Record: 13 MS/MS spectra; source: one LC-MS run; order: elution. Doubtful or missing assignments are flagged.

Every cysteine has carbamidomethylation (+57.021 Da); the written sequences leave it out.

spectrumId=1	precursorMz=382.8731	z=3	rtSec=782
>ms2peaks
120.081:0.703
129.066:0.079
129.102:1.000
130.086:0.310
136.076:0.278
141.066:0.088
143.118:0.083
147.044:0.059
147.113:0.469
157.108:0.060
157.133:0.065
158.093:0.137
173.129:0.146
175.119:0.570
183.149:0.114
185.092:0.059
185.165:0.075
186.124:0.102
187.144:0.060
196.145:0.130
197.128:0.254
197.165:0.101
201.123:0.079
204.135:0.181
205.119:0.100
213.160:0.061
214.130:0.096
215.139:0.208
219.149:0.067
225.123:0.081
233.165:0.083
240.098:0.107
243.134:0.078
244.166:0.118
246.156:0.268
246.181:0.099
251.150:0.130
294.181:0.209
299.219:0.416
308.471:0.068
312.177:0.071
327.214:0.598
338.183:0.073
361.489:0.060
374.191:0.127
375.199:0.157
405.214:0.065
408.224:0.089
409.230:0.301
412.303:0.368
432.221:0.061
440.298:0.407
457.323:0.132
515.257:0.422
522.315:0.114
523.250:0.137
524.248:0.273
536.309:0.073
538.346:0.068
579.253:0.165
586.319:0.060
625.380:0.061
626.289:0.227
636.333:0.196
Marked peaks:
175.119	y1 +R
246.156	y2 +A
375.199	y3 +E
579.253	y5 +GM[+15.9949]
214.130	b2 +RG
327.214	b3 +L
440.298	b4 +I
625.380	b6 +QG
157.108	y1-H2O
158.093	y1-NH3
515.257	y5-CH4SO
299.219	a3
412.303	a4
Possible identities: {"RGLIQGM[+15.9949]EAR": "confident, 99%"}
Bond coverage: 8 of 9
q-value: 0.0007
Residues the ladder does not order: R1-G2

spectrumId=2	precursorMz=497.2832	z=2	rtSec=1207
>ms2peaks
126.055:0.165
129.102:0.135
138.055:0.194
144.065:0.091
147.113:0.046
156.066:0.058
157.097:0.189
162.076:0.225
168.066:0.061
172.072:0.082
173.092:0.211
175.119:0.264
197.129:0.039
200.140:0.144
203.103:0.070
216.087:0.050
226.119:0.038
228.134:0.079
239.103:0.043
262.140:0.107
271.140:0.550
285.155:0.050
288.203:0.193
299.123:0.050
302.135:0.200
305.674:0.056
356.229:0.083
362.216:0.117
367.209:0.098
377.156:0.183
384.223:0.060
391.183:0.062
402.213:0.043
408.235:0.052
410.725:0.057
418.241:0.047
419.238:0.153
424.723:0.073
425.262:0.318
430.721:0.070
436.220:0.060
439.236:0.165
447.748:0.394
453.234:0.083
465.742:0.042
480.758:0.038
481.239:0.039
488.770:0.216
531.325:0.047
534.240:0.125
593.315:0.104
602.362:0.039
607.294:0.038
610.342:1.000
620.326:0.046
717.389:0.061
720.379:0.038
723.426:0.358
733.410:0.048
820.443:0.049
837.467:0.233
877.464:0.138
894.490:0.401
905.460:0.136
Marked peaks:
175.119	y1 +R
288.203	y2 +L
425.262	y3 +H
610.342	y5 +NA
305.674	y5++
723.426	y6 +L
362.216	y6++
837.467	y7 +N
419.238	y7++
894.490	y8 +G
447.748	y8++
157.097	b2 +VG
271.140	b3 +N
384.223	b4 +L
408.235	y3-NH3
593.315	y5-NH3
820.443	y7-NH3
410.725	y7-NH3++
877.464	y8-NH3
439.236	y8-NH3++
481.239	b5-NH3
129.102	a2
356.229	a4
488.770	prec-NH3++
172.072	int GN
200.140	int NL-CO
228.134	int NL
285.155	int GNL
Possible identities: {"VGNLNAHLR": "possible, 50%", "VGNINAHLR": "possible, 50%"}

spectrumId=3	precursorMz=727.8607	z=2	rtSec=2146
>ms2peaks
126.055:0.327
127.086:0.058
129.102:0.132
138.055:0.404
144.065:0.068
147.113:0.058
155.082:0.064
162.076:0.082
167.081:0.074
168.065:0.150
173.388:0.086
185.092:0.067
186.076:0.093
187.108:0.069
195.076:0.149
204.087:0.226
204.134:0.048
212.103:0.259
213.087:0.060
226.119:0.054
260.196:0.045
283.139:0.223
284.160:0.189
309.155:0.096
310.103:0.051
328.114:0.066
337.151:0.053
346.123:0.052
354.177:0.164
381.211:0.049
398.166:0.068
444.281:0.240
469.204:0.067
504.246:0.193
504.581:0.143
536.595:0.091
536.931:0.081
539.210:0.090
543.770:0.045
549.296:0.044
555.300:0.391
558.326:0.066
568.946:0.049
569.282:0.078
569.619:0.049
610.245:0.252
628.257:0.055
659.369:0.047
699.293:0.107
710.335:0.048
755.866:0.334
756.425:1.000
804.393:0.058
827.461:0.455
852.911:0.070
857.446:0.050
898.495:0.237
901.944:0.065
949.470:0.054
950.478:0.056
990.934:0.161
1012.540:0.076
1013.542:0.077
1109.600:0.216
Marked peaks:
147.113	y1 +K
260.196	y2 +L
444.281	y4 +PS
558.326	y5 +N
659.369	y6 +T
756.425	y7 +P
827.461	y8 +A
898.495	y9 +A
1012.540	y10 +N
1109.600	y11 +P
555.300	y11++
346.123	b3 +ETD
628.257	b6 +PNA
699.293	b7 +A
129.102	y1-H2O
213.087	b2-H2O
328.114	b3-H2O
539.210	b5-H2O
610.245	b6-H2O
167.081	int PS-H2O
185.092	int PS
212.103	int PN
283.139	int PNA
354.177	int PNAA
398.166	int DPNA
1013.542	y10 isotope
Possible identities: {"ETDPNAAPTNPSLK": "confident, 99%"}
Bond coverage: 10 of 13
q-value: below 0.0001
Residues the ladder does not order: E1-D3, P11-S12

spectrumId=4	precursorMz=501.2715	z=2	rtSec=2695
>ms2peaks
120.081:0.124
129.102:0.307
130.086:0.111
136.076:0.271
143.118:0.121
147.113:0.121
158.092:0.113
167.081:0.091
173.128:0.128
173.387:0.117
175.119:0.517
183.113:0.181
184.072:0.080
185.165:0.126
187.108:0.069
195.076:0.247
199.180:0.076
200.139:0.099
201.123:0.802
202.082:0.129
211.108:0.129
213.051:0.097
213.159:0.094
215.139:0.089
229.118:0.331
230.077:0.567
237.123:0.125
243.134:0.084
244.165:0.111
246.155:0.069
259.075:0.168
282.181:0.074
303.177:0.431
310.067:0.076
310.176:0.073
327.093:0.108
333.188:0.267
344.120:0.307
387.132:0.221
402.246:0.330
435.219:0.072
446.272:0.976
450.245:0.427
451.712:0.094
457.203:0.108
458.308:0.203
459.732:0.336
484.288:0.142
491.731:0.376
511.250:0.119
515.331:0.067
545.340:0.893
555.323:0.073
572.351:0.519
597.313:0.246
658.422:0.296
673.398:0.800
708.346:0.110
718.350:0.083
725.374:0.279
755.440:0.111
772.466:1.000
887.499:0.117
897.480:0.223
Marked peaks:
175.119	y1 +R
246.155	y2 +A
333.188	y3 +S
446.272	y4 +L
545.340	y5 +V
658.422	y6 +L
772.466	y7 +N
887.499	y8 +D
230.077	b2 +ND
344.120	b3 +N
457.203	b4 +L
158.092	y1-NH3
755.440	y7-NH3
213.051	b2-NH3
327.093	b3-NH3
202.082	a2
Possible identities: {"NDNLVLSAR": "confident, 99%"}
Bond coverage: 8 of 8
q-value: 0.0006
Residues the ladder does not order: none

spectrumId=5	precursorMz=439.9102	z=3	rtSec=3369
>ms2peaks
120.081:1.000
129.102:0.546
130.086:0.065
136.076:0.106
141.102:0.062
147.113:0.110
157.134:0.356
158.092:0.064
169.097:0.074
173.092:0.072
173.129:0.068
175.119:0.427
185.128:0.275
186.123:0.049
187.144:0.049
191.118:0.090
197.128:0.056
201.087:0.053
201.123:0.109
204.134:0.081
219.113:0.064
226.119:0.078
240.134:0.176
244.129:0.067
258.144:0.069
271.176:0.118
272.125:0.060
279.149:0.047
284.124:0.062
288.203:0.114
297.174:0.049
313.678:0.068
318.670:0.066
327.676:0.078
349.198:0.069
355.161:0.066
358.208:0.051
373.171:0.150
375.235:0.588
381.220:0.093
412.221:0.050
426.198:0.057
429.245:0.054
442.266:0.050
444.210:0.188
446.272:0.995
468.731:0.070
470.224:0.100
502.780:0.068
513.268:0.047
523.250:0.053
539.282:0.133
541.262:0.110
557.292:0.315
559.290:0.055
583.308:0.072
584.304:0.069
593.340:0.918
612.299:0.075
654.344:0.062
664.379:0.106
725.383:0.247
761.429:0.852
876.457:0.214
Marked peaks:
175.119	y1 +R
288.203	y2 +I
375.235	y3 +S
446.272	y4 +A
593.340	y5 +F
297.174	y5++
664.379	y6 +A
761.429	y7 +P
381.220	y7++
876.457	y8 +D
502.780	y9++ +K
185.128	b2 +LA
442.266	b4 +EK
557.292	b5 +D
279.149	b5++
654.344	b6 +P
327.676	b6++
725.383	b7 +A
158.092	y1-NH3
271.176	y2-NH3
358.208	y3-NH3
429.245	y4-NH3
539.282	b5-H2O
318.670	b6-H2O++
157.134	a2
141.102	int PA-CO
169.097	int PA
173.092	int AE-CO
173.129	int SI-CO
191.118	int AF-CO
201.087	int AE
201.123	int SI
219.113	int AF
240.134	int EK-H2O
244.129	int KD
258.144	int EK
284.124	int DPA
355.161	int EKD-H2O
373.171	int EKD
412.221	int KDPA
444.210	int AEKD
470.224	int EKDP
120.081	imm F
Possible identities: {"LAEKDPAFASIR": "confident, 99%"}
Bond coverage: 10 of 11
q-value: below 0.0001
Residues the ladder does not order: L1-A2

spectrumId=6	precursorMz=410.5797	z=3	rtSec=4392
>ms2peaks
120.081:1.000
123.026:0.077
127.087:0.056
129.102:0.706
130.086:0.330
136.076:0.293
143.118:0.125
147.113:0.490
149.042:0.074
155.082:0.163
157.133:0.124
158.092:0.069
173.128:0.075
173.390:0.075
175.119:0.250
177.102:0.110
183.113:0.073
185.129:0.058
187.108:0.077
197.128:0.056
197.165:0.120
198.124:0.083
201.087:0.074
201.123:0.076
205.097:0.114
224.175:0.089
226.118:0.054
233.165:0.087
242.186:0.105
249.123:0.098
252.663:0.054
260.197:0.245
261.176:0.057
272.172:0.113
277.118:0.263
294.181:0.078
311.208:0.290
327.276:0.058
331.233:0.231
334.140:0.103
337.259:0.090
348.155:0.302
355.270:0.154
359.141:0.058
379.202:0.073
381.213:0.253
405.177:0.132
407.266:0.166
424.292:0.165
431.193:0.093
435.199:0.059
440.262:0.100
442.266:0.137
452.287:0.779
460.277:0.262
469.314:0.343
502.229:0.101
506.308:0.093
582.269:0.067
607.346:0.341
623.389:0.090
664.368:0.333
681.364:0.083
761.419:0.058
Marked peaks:
147.113	y1 +K
260.197	y2 +I
331.233	y3 +A
460.277	y4 +E
607.346	y5 +F
664.368	y6 +G
761.419	y7 +P
381.213	y7++
242.186	b2 +KL
355.270	b3 +L
469.314	b4 +N
623.389	b6 +PG
129.102	y1-H2O
130.086	y1-NH3
442.266	y4-H2O
224.175	b2-H2O
337.259	b3-H2O
452.287	b4-NH3
327.276	a3
127.087	int PG-CO
155.082	int PG
157.133	int AI-CO
177.102	int GF-CO
185.129	int AI
201.087	int EA
205.097	int GF
249.123	int FE-CO
277.118	int FE
334.140	int GFE
348.155	int FEA
405.177	int GFEA
431.193	int PGFE
502.229	int PGFEA
120.081	imm F
Possible identities: {"KLLNPGFEAIK": "confident, 99%"}
Bond coverage: 9 of 10
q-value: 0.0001
Residues the ladder does not order: K1-L2

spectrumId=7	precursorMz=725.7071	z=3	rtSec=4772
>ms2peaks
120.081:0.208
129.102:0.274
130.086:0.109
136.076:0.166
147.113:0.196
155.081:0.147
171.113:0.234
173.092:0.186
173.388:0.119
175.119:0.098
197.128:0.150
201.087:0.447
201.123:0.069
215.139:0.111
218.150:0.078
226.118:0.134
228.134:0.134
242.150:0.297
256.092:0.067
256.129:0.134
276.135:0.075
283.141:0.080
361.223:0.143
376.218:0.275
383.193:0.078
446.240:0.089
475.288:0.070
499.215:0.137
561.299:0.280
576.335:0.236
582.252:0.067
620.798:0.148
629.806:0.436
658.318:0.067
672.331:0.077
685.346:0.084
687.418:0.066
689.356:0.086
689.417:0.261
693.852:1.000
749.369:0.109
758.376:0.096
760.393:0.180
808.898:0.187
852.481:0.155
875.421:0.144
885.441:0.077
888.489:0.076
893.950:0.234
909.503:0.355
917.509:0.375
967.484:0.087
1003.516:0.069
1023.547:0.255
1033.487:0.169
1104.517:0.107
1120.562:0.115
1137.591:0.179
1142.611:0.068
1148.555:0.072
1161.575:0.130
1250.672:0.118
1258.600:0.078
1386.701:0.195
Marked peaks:
147.113	y1 +K
376.218	y3 +QT
561.299	y5 +GQ
689.356	y6 +Q
760.393	y7 +A
875.421	y8 +D
1033.487	y10 +GT
1104.517	y11 +A
1258.600	y13 +PG
629.806	y13++
687.418	b7
917.509	b9 +TE
1142.611	b12 +PGA
129.102	y1-H2O
130.086	y1-NH3
672.331	y6-NH3
620.798	y13-H2O++
226.118	int PGA
242.150	int LGA
276.135	int GAF
283.141	int PGAG
499.215	int PGAGTD
120.081	imm F
Possible identities: {"KLGAFGLTEPGAGTDAQGQQTK": "confident, 99%"}
Bond coverage: 10 of 21
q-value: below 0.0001
Residues the ladder does not order: K1-L7, T8-E9, P10-G11, G13-T14, G18-Q19, Q20-T21

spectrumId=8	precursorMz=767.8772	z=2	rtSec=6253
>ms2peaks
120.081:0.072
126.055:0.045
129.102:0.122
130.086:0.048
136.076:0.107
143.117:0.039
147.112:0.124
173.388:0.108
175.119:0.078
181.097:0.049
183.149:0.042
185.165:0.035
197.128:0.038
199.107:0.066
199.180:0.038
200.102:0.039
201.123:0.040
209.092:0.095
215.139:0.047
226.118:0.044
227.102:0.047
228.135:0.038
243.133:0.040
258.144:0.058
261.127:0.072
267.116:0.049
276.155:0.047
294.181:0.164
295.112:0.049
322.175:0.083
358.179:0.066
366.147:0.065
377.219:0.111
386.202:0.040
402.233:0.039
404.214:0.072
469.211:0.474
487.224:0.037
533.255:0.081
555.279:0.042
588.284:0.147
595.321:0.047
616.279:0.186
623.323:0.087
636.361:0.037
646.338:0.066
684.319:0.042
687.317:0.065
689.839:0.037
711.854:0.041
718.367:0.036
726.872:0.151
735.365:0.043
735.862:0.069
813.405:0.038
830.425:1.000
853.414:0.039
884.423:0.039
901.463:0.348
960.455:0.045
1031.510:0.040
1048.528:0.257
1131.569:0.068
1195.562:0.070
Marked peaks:
147.112	y1 +K
276.155	y2 +E
404.214	y3 +Q
533.255	y4 +E
646.338	y5 +L
830.425	y7 +PS
901.463	y8 +A
1048.528	y9 +F
1195.562	y10 +M[+15.9949]
227.102	b2 +EP
487.224	b4 +IM[+15.9949]
129.102	y1-H2O
130.086	y1-NH3
258.144	y2-H2O
386.202	y3-H2O
813.405	y7-NH3
1031.510	y9-NH3
1131.569	y10-CH4SO
209.092	b2-H2O
322.175	b3-H2O
469.211	b4-H2O
616.279	b5-H2O
687.317	b6-H2O
199.107	a2
201.123	int SL
215.139	int LE-CO
243.133	int LE
261.127	int IM[+15.9949]
267.116	int M[+15.9949]F-CO
295.112	int M[+15.9949]F
358.179	int PIM[+15.9949]
366.147	int M[+15.9949]FA
555.279	int PSLEQ
684.319	int PSLEQE
120.081	imm F
Possible identities: {"EPIM[+15.9949]FAPSLEQEK": "confident, 99%"}
Bond coverage: 10 of 12
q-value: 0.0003
Residues the ladder does not order: E1-P2, P7-S8

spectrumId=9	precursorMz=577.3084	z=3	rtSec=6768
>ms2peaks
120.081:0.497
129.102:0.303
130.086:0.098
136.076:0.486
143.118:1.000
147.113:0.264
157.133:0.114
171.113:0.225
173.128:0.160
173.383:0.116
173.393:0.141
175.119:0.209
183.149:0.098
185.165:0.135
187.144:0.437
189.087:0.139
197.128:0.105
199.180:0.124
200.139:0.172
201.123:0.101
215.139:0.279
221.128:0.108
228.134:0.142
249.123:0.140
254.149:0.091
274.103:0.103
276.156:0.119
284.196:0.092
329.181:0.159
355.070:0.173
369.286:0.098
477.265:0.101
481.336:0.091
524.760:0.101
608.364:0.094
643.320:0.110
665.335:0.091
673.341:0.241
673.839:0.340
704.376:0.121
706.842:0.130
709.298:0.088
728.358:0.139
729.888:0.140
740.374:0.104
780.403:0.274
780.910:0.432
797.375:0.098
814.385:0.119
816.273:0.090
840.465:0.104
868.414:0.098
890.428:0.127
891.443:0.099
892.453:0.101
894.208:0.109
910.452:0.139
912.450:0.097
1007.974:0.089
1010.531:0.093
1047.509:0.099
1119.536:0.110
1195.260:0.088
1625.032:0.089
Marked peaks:
147.113	y1 +K
276.156	y2 +E
797.375	y6
910.452	y7 +I
1047.509	y8 +H
673.341	y11++ +NIA
729.888	y12++ +I
780.403	y13++ +T
171.113	b2 +GI
129.102	y1-H2O
130.086	y1-NH3
254.149	b3-H2O
143.118	a2
329.181	int TIN
136.076	imm Y
673.839	y11++ isotope
780.910	y13++ isotope
Possible identities: {"GITINIAHIEYQTEK": "confident, 99%"}
Bond coverage: 8 of 14
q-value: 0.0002
Residues the ladder does not order: G1-I2, N5-A7, E10-T13

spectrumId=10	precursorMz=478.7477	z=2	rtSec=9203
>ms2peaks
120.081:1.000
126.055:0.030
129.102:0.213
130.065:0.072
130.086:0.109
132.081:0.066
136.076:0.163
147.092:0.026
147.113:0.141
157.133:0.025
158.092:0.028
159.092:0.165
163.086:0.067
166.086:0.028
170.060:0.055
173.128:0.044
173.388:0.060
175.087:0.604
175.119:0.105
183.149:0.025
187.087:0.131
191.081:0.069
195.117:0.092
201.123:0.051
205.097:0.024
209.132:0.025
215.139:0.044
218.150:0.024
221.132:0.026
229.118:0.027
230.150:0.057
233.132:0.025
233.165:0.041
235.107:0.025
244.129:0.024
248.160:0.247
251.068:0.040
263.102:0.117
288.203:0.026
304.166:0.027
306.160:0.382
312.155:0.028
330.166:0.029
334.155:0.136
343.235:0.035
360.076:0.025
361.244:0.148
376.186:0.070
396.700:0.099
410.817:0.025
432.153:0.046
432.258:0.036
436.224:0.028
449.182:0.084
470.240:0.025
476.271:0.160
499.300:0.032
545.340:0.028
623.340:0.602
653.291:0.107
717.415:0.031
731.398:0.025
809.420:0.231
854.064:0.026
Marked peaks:
147.113	y1 +K
248.160	y2 +T
361.244	y3 +L
476.271	y4 +D
623.340	y5 +F
809.420	y6 +W
334.155	b2 +FW
129.102	y1-H2O
130.086	y1-NH3
230.150	y2-H2O
343.235	y3-H2O
396.700	y6-NH3++
306.160	a2
201.123	int DL-CO
215.139	int LT
229.118	int DL
235.107	int FD-CO
263.102	int FD
312.155	int DLT-H2O
330.166	int DLT
376.186	int FDL
449.182	int WFD
120.081	imm F
159.092	imm W
Possible identities: {"FWFDLTK": "confident, 99%"}
Bond coverage: 6 of 6
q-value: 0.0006
Residues the ladder does not order: none

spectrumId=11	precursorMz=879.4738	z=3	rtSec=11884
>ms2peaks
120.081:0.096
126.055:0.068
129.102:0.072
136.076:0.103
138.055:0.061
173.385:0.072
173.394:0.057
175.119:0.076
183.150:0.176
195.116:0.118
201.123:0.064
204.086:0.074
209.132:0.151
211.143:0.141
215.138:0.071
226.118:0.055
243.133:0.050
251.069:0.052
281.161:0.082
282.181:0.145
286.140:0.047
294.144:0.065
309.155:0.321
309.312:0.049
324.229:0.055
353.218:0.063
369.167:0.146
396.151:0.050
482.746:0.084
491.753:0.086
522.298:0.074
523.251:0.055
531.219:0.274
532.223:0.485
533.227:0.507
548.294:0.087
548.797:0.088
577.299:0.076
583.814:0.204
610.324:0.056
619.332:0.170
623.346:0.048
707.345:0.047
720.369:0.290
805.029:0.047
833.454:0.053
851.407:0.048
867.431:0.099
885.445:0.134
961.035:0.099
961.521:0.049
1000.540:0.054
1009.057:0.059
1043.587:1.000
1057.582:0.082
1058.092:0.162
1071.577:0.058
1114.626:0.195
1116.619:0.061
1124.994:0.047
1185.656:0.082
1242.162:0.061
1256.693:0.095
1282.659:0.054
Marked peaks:
175.119	y1 +R
720.369	y6
833.454	y7 +L
1043.587	y9 +PL
522.298	y9++
1114.626	y10 +A
1185.656	y11 +A
1256.693	y12 +A
1009.057	y20++
1057.582	y21++ +P
523.251	b5
1000.540	y20-NH3++
294.144	b3-H2O
282.181	int PIA
286.140	int PST
309.155	int PPN
324.229	int PLL
353.218	int PIAA
577.299	int PPPPST
120.081	imm F
1058.092	y21++ isotope
Possible identities: {"[+42.0106]-ATPPNPPPPSTPIAAAAPLLPAEFTR": "probable, 90%"}
Bond coverage: 9 of 25
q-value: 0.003
Residues the ladder does not order: A1-N5, P7-A14, P18-L19, P21-T25

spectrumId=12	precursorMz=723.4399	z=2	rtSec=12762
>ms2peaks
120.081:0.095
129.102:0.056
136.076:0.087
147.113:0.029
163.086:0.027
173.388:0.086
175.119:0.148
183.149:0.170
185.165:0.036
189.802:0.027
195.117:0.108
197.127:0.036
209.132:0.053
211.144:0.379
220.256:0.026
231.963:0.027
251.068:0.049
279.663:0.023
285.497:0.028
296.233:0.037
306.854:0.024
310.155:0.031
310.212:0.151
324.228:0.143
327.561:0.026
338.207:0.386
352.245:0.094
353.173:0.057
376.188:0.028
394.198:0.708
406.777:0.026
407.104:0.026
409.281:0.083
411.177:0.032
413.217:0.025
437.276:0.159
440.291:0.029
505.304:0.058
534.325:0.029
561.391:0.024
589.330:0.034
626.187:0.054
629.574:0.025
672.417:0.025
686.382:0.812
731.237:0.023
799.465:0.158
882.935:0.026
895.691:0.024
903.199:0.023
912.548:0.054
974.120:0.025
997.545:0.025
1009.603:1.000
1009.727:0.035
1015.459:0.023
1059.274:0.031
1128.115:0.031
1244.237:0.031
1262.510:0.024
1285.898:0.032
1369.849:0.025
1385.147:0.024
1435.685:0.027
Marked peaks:
175.119	y1 +R
589.330	y5
686.382	y6 +P
799.465	y7 +I
912.548	y8 +L
1009.603	y9 +P
505.304	y9++
338.207	b3 +[-17.0265]-QLI
437.276	b4 +V
534.325	b5 +P
197.127	a2
310.212	a3
409.281	a4
183.149	int PL-CO
211.144	int PL
324.228	int PLI
Possible identities: {"[-17.0265]-QLIVPLIPSIVDR": "confident, 99%"}
Bond coverage: 7 of 12
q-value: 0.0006
Residues the ladder does not order: Q1-I3, S9-D12

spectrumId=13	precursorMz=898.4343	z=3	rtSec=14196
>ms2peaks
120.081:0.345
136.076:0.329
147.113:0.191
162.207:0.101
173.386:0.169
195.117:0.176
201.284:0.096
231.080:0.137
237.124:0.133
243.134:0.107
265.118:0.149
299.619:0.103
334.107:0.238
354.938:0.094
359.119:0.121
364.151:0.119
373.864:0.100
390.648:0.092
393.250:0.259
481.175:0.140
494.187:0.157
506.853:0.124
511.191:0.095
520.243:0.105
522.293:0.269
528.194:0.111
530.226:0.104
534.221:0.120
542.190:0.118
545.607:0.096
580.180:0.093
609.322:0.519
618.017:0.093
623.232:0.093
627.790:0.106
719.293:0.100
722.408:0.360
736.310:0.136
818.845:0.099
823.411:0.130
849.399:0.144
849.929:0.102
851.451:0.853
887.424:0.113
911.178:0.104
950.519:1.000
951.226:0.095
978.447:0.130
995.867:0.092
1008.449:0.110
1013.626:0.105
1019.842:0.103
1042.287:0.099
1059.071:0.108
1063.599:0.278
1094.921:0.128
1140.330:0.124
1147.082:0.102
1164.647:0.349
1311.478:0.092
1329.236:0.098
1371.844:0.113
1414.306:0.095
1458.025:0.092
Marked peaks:
147.113	y1 +K
393.250	y3 +FV
522.293	y4 +E
609.322	y5 +S
722.408	y6 +L
851.451	y7 +E
950.519	y8 +V
1063.599	y9 +L
1164.647	y10 +T
265.118	b2 +YT
494.187	b4 +ND
623.232	b5 +E
736.310	b6 +L
849.399	b7 +L
978.447	b8 +E
849.929	y15-NH3++
719.293	b6-NH3
237.124	a2
243.134	int EL
334.107	int GEM[+15.9949]
359.119	int NDE
364.151	int SEF
481.175	int FGEM[+15.9949]
120.081	imm F
136.076	imm Y
Possible identities: {"YTNDELLEAFGEM[+15.9949]TLVELSEFVK": "confident, 99%"}
Bond coverage: 15 of 22
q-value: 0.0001
Residues the ladder does not order: Y1-T2, N3-D4, A9-M13, F21-V22

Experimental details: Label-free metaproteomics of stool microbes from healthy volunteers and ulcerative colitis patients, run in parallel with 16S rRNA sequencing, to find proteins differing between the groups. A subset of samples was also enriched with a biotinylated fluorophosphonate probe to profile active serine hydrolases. Protein cleavage by trypsin. The mass spectrometer used was Orbitrap Fusion, with HCD as the fragmentation method.